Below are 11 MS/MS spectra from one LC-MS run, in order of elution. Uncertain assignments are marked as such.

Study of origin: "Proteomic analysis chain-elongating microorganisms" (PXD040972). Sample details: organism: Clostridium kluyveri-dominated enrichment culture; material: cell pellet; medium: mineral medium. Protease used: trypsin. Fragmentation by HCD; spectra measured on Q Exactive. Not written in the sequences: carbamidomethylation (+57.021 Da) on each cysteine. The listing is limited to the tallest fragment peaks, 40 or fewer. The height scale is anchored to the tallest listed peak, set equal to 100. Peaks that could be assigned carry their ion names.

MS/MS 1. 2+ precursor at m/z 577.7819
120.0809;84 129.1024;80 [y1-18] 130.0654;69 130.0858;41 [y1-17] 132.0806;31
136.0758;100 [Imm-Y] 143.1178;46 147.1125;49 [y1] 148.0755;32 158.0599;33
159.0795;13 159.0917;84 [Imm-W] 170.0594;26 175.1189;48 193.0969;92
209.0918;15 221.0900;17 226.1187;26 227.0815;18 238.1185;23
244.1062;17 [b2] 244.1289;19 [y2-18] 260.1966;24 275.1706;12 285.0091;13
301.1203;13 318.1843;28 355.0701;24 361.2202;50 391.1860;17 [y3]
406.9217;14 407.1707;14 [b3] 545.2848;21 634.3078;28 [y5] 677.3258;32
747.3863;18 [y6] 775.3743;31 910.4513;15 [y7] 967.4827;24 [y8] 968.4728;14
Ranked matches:
* WGYIDKEDK as its M+1 isotope, firm, 99%
Elemental formula: C53H76N12O17
Intensity explained: 37%
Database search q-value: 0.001
Order not fixed by the main ion series: D5-K6, E7-D8

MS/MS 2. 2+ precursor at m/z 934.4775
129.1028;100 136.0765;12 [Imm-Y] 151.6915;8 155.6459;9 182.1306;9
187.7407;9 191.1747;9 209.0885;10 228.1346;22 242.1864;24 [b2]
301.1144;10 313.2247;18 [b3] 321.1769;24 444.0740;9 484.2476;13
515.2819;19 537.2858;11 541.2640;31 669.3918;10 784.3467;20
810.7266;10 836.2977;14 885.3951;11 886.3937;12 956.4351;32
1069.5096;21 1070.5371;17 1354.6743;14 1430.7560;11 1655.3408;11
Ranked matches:
* KIAYIGASEDMANASAVR as its M+1 isotope, tentative, 45%

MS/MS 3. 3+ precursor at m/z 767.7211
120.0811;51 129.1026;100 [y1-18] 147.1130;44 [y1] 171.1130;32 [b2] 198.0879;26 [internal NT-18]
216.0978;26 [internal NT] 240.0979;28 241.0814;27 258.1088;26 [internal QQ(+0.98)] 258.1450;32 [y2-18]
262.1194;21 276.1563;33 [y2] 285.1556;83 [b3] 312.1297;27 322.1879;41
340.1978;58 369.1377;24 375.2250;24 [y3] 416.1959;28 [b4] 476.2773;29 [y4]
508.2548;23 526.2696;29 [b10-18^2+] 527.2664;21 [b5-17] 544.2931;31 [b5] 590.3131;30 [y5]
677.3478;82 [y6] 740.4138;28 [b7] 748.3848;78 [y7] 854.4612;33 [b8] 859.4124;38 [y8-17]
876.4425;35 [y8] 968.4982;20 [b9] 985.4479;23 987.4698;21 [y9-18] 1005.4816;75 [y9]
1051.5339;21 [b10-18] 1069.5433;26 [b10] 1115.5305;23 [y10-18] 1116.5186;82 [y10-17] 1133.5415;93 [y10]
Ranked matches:
* LGNMKPVNNTVQQ(+0.98)QASNTVEK, good, 95%
Elemental formula: C95H161N29O35S
Mass error: -0.7 ppm
Intensity explained: 79%
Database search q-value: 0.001
Order not fixed by the main ion series: L1-G2, P6-V7

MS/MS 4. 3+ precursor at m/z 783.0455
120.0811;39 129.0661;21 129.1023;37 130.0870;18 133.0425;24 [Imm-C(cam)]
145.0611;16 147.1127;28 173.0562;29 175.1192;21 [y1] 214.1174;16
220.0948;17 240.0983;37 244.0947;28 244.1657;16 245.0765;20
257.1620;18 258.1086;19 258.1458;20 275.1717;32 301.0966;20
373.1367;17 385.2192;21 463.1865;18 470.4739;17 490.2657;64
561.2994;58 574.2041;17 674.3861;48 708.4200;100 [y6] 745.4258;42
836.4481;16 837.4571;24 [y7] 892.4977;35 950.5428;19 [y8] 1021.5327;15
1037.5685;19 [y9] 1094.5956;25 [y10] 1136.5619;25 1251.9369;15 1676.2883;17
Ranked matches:
* LGICASSGSACTSGSLEPSHVLR as its M+1 isotope, good, 90%
Elemental formula: C95H160N30O35S2
Intensity explained: 21%
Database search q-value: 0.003
Order not fixed by the main ion series: L1-S13, P18-L22

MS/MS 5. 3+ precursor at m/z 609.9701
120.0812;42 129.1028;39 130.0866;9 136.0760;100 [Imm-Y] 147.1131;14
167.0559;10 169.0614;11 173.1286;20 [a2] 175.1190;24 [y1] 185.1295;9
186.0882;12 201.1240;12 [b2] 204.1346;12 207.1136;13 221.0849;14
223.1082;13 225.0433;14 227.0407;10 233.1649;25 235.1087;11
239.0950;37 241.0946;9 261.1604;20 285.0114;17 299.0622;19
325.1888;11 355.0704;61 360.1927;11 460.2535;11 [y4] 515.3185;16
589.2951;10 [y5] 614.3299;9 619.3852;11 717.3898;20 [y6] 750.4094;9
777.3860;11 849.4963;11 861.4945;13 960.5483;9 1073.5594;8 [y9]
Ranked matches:
* LSYATSMENIKEGLDR as its M+1 isotope, good, 90%
Elemental formula: C77H127N21O28S
Intensity explained: 28%
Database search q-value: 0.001
Order not fixed by the main ion series: L1-S2, Y3-M7, E8-I10, G13-D15

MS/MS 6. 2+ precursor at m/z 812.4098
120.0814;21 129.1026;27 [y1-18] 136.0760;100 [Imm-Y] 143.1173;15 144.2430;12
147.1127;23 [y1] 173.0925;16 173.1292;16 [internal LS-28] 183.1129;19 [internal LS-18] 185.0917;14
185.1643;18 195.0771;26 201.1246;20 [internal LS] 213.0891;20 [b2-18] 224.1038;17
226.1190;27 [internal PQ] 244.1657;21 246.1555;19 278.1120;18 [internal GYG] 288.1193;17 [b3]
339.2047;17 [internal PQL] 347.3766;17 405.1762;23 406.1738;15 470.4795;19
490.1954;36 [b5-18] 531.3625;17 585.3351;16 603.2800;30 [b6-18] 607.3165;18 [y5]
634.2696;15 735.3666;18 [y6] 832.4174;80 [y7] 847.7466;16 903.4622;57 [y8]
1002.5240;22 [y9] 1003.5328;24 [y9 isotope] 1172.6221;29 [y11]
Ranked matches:
* ETGYGLVAPQLSEMK as its M+1 isotope, firm, 99%
Elemental formula: C71H115N17O24S
Intensity explained: 66%
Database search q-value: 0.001
Order not fixed by the main ion series: E1-G3, G5-L6, L11-M14

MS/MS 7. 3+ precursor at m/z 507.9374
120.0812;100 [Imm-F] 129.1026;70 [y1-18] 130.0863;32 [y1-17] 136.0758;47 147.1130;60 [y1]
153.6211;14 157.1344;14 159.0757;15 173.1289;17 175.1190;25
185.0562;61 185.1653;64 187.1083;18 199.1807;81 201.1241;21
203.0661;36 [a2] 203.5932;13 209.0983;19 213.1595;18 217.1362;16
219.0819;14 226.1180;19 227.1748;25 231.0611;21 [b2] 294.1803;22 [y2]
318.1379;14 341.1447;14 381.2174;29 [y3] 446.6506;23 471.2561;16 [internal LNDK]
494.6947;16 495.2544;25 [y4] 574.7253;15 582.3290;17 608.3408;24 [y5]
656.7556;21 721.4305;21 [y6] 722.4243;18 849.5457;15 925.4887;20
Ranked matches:
* DDVLNDKLINSFK as its M+1 isotope, firm, 99%
Elemental formula: C67H109N17O23
Intensity explained: 40%
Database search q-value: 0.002
Order not fixed by the main ion series: V3-K7

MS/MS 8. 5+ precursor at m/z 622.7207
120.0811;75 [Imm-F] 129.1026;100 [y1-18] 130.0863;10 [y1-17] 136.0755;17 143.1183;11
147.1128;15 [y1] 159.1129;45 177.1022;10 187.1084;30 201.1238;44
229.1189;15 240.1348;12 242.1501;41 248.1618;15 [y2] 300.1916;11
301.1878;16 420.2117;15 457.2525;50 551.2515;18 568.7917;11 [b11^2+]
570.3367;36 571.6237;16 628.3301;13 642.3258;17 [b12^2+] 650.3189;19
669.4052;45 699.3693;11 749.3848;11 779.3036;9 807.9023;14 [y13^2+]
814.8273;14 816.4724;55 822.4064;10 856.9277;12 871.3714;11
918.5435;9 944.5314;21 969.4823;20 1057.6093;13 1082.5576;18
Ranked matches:
* GEKPLDGRPGEFLPPEDFEKIEEHLTK as its M+2 isotope, tentative, 60%

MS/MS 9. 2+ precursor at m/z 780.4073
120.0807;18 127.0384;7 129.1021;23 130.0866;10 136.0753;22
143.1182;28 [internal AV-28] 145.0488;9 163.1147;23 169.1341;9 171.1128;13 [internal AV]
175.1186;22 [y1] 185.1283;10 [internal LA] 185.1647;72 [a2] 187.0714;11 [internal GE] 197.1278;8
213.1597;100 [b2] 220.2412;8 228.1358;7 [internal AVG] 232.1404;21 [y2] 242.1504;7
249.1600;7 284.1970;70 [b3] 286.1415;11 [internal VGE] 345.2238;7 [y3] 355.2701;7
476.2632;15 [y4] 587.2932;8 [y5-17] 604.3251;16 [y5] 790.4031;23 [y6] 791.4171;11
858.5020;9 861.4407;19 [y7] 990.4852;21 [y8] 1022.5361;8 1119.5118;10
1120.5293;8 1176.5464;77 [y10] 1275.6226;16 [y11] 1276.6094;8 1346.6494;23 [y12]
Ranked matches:
* VLAVGEEAWQMIGR as its M+1 isotope, firm, 99%
Elemental formula: C69H111N19O20S
Intensity explained: 74%
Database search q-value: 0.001
Order not fixed by the main ion series: V1-L2, G5-E6

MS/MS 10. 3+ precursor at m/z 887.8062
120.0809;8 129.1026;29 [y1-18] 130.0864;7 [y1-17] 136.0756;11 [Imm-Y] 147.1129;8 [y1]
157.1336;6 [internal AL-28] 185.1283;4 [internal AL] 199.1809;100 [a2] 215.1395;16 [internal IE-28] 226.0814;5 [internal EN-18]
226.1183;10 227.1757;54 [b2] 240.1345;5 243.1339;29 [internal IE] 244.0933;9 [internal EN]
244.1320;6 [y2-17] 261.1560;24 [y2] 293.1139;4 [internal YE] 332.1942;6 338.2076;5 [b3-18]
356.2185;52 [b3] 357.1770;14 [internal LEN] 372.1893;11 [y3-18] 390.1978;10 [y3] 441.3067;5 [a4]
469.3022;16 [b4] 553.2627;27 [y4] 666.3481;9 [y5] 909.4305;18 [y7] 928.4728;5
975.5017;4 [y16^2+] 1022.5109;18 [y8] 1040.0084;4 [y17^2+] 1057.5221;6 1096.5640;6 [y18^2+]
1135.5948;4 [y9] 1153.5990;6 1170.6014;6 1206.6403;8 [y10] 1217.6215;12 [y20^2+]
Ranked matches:
* IIELLENEKKEDALLNEIYENK as its M+1 isotope, firm, 99%
Elemental formula: C118H194N28O41
Intensity explained: 91%
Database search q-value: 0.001
Order not fixed by the main ion series: N7-D12, N16-E17

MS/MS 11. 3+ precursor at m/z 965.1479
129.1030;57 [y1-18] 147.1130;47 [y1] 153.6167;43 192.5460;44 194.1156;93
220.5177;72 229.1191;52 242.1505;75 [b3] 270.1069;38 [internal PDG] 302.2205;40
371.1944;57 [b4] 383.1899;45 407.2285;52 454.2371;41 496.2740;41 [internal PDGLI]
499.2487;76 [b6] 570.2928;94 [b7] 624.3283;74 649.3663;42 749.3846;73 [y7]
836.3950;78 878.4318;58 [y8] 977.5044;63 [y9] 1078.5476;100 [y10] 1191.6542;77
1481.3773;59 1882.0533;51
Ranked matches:
* AAVEAGAPDGLIQCM(+15.99)SILTVEGTAELMK as its M+2 isotope, good, 90%
Elemental formula: C122H207N31O43S3
Intensity explained: 47%
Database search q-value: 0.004
Order not fixed by the main ion series: A1-V3, A5-G6, P8-L18, G22-M27